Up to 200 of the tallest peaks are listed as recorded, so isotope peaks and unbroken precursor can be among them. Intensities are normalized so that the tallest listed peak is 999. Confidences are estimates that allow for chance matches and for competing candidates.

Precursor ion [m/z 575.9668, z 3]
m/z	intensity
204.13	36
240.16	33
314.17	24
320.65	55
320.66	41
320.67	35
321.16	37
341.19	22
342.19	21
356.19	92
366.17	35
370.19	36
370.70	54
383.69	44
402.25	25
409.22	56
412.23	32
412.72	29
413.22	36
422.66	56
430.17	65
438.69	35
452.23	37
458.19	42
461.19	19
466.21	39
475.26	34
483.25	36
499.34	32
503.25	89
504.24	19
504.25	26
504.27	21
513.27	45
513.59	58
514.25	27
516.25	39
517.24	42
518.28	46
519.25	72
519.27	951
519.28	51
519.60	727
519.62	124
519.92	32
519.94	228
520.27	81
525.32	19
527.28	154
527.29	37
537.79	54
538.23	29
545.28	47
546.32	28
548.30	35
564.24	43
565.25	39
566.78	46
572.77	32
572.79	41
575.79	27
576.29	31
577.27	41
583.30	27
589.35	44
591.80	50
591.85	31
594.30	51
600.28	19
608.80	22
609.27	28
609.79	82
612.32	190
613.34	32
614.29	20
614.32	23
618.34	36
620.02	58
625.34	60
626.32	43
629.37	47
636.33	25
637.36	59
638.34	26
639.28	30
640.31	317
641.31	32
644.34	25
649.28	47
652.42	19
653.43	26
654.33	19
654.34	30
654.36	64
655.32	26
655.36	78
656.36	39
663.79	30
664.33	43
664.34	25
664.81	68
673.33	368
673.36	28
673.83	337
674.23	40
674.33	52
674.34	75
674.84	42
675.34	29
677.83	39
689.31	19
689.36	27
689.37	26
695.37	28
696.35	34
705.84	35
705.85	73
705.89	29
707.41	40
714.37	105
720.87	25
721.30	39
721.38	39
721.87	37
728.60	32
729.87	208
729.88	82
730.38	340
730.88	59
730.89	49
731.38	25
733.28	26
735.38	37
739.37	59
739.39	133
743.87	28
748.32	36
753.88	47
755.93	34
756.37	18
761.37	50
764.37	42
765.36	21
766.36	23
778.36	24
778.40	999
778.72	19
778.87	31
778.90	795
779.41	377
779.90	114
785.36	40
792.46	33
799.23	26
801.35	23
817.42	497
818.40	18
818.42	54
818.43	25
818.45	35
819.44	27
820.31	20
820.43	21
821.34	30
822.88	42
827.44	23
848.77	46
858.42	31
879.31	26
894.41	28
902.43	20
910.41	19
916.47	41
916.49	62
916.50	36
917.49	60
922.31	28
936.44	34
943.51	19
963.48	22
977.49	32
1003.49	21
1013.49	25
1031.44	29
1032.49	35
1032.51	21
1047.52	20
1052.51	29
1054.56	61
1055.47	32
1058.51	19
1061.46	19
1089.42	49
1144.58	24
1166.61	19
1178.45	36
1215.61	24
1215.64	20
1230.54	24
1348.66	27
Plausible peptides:
#1 GIPLYEHVYELAHGK - confident
Modified residues: none | Chemical formula: C81H120N20O22 | Precursor error: -5.8 ppm | Share of listed intensity explained: 52% | Bonds covered: 12 of 14 | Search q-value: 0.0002 | Protein: Enolase (eno, A0ABY6HQ76) | Measured neutral mass: 1724.879 Da | Order not fixed by the main ion series: G1-I2, G14-K15
Assigned peaks: 778.40 y13 2+, 519.27 y13 3+, 778.90 y13 2+ M+1, 519.60 y13 3+ M+1, 817.42 y7, 779.41 y13 2+ M+2, 673.33 y11 2+, 673.83 y11 2+ M+1, 640.31 int PLYEH, 519.94 y13 3+ M+2, 527.28 y9 2+, 779.90 y13 2+ M+3, 503.25 int PLYE, 729.88 y12 2+, 520.27 y13 3+ M+3, 674.34 y11 2+ M+2, 664.81 y11-NH3 2+, 430.17 int YEH, 654.36 y6, 916.49 y8, 917.49 y8 M+1, 409.22 y7 2+, 818.42 y7 M+1, 591.80 y10 2+, 518.28 y9-H2O 2+, 664.33 y11-H2O 2+, 674.84 y11 2+ M+3, 721.38 y12-H2O 2+ M+1, 721.87 y12-H2O 2+ M+2, 204.13 y2, 641.31 int PLYEH M+1, 412.23 y4, 673.36 b6, 720.87 y12-H2O 2+, 341.19 y3, 525.32 y5

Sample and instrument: The sample derives from Candidatus Lokiarchaeum ossiferum. Conditions of this sample: material: formaldehyde-crosslinked cell lysate; treatment: IgG beads (control); extract: immunoprecipitation, on-bead digest. enzyme=trypsin. What were the spectra measured on? timsTOF HT.